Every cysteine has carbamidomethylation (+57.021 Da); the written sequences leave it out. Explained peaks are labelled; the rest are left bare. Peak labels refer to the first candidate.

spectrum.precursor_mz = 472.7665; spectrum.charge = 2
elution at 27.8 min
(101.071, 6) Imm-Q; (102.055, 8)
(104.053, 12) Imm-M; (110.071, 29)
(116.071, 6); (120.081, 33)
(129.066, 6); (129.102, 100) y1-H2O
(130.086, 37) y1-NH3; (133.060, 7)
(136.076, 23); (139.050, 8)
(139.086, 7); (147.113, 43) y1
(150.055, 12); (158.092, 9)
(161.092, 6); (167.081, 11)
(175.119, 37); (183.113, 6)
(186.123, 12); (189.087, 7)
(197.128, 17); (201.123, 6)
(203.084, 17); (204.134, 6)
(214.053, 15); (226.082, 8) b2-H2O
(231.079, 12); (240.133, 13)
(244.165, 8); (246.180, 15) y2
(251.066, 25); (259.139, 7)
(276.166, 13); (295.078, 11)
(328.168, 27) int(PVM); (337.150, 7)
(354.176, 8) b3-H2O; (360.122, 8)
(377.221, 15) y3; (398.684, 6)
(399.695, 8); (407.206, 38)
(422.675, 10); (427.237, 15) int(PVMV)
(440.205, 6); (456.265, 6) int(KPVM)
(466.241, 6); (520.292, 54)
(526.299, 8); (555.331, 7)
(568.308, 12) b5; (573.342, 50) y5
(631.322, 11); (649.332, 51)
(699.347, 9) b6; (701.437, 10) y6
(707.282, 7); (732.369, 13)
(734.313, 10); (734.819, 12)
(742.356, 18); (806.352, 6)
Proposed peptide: (fo)-SQKPVMVK [0.90]
Molecular formula: C41H73N11O12S | Theoretical neutral mass: 943.5161 Da | Precursor mass error: +2.5 ppm | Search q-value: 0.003 | Protein match: Large ribosomal subunit protein eL28 (RPL28, P46779) | Location: 120-127 | Protein's organism: Homo sapiens | Precursor neutral mass: 943.518 Da | Stretches of unproven order: S1-Q2, P4-V5

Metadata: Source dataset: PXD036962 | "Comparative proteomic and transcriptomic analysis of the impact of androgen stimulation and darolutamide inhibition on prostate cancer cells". The sample comes from Homo sapiens. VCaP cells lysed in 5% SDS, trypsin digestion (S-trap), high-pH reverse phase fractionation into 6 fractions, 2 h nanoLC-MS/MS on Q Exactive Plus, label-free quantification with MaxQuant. Proteins were digested with trypsin. The peptide ions were fragmented by HCD; the mass spectrometer was Q Exactive Plus.